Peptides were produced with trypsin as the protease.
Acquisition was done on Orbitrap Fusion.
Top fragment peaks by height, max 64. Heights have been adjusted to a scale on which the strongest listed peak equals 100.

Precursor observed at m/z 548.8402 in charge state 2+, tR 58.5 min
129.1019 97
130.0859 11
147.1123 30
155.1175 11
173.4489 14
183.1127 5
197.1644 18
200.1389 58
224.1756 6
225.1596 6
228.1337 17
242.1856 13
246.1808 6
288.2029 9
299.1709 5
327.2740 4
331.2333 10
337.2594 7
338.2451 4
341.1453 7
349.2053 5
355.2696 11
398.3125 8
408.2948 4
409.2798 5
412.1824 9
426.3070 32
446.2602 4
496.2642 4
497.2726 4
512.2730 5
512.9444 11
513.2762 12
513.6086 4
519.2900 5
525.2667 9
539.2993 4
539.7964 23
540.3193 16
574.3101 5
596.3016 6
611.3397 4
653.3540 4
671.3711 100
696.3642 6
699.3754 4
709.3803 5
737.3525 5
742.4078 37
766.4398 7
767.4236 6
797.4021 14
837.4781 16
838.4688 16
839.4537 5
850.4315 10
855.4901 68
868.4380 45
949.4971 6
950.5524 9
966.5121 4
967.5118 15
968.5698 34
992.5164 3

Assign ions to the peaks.
147.11 [y1 +K] | 331.23 [y3 +AI] | 446.26 [y4 +D] | 671.37 [y7 +PGA] | 742.41 [y8 +A] | 855.49 [y9 +L] | 968.57 [y10 +L] | 242.19 [b2 +KL] | 355.27 [b3 +L] | 426.31 [b4 +A] | 766.44 [b8] | 837.48 [b9 +A] | 129.10 [y1-18] | 130.09 [y1-17] | 653.35 [y7-18] | 838.47 [y9-17] | 224.18 [b2-18] | 225.16 [b2-17] | 337.26 [b3-18] | 338.25 [b3-17] | 408.29 [b4-18] | 409.28 [b4-17] | 327.27 [a3] | 398.31 [a4] | 540.32 [parent-17^2] | 341.15 [int(PGAD)] | 412.18 [int(PGADA)] | 525.27 [int(PGADAI)]

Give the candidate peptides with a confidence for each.
KLLAPGADAIK
Confidence: 99%
Probable second peptide in the scan: NIAGEVYTTK (2+), giving 228.13 [b2] | 299.17 [b3] | 349.21 [y3] | 512.27 [y4] | 611.34 [y5] | 797.40 [y7] | 868.44 [y8]